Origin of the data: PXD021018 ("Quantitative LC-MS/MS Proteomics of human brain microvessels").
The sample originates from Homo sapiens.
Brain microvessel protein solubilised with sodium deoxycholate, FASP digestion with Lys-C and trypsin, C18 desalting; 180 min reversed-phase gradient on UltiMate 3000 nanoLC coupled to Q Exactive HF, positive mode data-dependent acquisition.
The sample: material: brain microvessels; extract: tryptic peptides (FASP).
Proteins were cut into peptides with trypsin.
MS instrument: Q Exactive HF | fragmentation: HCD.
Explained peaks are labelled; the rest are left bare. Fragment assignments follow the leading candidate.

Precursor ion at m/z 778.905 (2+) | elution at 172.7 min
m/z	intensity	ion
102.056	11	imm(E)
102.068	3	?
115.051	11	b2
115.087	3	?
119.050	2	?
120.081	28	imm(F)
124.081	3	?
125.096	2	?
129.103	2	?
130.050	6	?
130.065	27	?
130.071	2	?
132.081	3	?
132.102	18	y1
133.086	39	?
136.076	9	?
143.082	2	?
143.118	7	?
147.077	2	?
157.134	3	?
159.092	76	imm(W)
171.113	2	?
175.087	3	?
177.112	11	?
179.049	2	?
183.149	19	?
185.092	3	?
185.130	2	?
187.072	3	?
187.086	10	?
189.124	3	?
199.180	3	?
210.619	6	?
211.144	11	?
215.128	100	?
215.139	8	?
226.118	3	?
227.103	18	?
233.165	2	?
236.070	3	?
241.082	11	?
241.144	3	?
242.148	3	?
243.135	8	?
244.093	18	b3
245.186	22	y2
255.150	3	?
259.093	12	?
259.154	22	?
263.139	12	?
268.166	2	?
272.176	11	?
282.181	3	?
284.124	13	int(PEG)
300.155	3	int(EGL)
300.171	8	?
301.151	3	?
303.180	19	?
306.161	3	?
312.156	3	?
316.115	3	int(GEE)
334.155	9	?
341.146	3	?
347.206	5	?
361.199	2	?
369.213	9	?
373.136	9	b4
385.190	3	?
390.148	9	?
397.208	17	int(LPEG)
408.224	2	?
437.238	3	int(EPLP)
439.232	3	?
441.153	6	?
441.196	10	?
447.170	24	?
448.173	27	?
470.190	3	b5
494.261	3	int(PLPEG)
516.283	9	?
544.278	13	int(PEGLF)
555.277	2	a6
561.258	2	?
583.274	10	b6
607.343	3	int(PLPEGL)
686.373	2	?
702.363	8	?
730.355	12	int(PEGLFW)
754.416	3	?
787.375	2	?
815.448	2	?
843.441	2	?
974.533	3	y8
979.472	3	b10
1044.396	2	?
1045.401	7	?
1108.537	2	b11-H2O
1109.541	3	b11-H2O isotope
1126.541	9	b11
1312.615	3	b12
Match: GGEEPLPEGLFWLL
Match confidence: 99%
Mods: none; Chemical formula: C75H109N15O21; Calculated monoisotopic mass: 1555.7922 Da; Explained intensity: 33%; Backbone bonds with an ion: 9 of 13; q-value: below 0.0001; Precursor neutral mass: 1555.795 Da; Specificity: one end was not made by the enzyme; Stretches of unproven order: P7-L10